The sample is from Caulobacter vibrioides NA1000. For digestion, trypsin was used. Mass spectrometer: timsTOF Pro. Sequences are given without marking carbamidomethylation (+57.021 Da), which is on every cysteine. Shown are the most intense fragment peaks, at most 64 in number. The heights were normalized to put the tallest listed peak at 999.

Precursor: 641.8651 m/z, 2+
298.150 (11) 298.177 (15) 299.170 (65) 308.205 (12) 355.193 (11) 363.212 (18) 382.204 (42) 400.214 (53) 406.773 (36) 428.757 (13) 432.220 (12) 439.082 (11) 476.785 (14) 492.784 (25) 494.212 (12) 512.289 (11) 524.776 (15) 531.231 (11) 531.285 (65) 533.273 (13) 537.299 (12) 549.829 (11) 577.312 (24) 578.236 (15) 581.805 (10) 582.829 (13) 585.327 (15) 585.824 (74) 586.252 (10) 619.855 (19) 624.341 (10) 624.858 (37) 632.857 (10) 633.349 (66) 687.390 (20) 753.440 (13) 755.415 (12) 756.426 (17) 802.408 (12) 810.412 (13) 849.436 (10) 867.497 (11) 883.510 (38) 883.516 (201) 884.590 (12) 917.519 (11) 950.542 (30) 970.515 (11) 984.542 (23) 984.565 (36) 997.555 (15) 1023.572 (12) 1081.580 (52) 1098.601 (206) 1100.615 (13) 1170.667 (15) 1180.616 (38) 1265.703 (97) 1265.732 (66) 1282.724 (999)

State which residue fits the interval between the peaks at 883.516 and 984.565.
The peaks are 101.049 apart, matching threonine (T) with residue mass 101.048.

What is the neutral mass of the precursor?
Multiplying (m/z − 1.00728) by 2 gives a neutral mass of 1281.716 Da.

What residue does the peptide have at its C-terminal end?
Lysine, symbol K.

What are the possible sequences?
{"LANTPVRPTWK": 0.99}

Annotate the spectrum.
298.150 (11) [unassigned] 298.177 (15) [internal TPV] 299.170 (65) [b3] 308.205 (12) [unassigned] 355.193 (11) [unassigned] 363.212 (18) [unassigned] 382.204 (42) [b4-H2O] 400.214 (53) [b4] 406.773 (36) [unassigned] 428.757 (13) [unassigned] 432.220 (12) [unassigned] 439.082 (11) [unassigned] 476.785 (14) [unassigned] 492.784 (25) [y8++] 494.212 (12) [unassigned] 512.289 (11) [unassigned] 524.776 (15) [unassigned] 531.231 (11) [unassigned] 531.285 (65) [y4] 533.273 (13) [unassigned] 537.299 (12) [unassigned] 549.829 (11) [unassigned] 577.312 (24) [unassigned] 578.236 (15) [unassigned] 581.805 (10) [unassigned] 582.829 (13) [unassigned] 585.327 (15) [y10++] 585.824 (74) [unassigned] 586.252 (10) [unassigned] 619.855 (19) [unassigned] 624.341 (10) [unassigned] 624.858 (37) [unassigned] 632.857 (10) [p-H2O++] 633.349 (66) [p-NH3++] 687.390 (20) [y5] 753.440 (13) [unassigned] 755.415 (12) [unassigned] 756.426 (17) [unassigned] 802.408 (12) [unassigned] 810.412 (13) [unassigned] 849.436 (10) [unassigned] 867.497 (11) [unassigned] 883.510 (38) [unassigned] 883.516 (201) [y7] 884.590 (12) [unassigned] 917.519 (11) [unassigned] 950.542 (30) [b9] 970.515 (11) [unassigned] 984.542 (23) [unassigned] 984.565 (36) [y8] 997.555 (15) [unassigned] 1023.572 (12) [unassigned] 1081.580 (52) [y9-NH3] 1098.601 (206) [y9] 1100.615 (13) [unassigned] 1170.667 (15) [unassigned] 1180.616 (38) [unassigned] 1265.703 (97) [unassigned] 1265.732 (66) [unassigned] 1282.724 (999) [p]

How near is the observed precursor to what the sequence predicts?
The calculated value is m/z 641.8670, and the resulting error is -2.9 ppm.

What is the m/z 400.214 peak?
The m/z 400.214 peak is b4, meaning the first 4 residues (LANT), charge 1+.

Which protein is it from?
Aminopeptidase (CCNA_02933, A0A0H3CBT6), residues 542 to 552.

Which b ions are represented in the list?
b3, b4 and b9.